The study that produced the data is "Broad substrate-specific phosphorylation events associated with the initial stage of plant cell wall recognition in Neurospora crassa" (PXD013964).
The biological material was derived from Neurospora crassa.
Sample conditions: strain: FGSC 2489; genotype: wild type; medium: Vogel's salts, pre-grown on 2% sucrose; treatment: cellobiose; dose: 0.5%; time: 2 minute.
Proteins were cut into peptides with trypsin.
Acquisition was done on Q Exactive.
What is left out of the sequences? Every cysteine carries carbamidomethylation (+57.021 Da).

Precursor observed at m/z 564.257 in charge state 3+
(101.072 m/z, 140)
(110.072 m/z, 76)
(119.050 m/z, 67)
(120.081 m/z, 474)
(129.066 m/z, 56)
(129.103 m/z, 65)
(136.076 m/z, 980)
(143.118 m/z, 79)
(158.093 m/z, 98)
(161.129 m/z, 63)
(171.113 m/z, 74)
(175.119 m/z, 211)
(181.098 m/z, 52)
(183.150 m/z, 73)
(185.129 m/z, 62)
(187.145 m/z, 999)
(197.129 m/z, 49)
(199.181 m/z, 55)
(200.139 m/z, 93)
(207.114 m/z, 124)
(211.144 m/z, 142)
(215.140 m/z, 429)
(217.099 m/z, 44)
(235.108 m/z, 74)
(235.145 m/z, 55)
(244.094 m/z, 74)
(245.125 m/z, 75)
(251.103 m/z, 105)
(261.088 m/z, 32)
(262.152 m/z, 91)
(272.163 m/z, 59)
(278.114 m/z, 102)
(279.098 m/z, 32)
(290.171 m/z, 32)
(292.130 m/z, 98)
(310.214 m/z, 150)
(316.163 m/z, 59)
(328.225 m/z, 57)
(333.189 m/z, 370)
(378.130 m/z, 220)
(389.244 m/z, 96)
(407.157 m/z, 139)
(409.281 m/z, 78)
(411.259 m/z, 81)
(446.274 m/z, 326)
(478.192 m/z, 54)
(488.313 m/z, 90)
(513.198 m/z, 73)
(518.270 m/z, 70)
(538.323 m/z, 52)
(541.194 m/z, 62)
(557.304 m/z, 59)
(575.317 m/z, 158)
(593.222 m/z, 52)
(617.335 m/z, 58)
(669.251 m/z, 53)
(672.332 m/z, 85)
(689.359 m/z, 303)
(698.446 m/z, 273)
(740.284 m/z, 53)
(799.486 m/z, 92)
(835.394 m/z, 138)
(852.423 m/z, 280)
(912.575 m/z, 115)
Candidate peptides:
1) FDDYQAVYNEIASR (confidence 0.90)
Mods: none | Formula: C75H107N19O26 | Cleavages seen: 11 of 13 | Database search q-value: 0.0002 | Precursor neutral mass: 1689.749 Da
Annotation: 101.07: imm Q, 120.08: imm F, 136.08: imm Y, 143.12: int(AV-CO), 158.09: y1-NH3, 171.11: int(AV), 175.12: y1, 185.13: int(IA), 235.11: a2, 244.09: int(NE), 245.13: y2-NH3, 251.10: int(DY-CO), 262.15: y2, 272.16: int(IAS), 278.11: int(YN), 279.10: int(DY), 292.13: int(YQ), 316.16: y3-NH3, 333.19: y3, 378.13: b3, 407.16: int(DYQ), 446.27: y4, 478.19: int(DYQA), 513.20: a4, 541.19: b4, 557.30: y5-H2O, 575.32: y5, 669.25: b5, 672.33: y6-NH3, 689.36: y6, 740.28: b6, 835.39: y7-NH3, 852.42: y7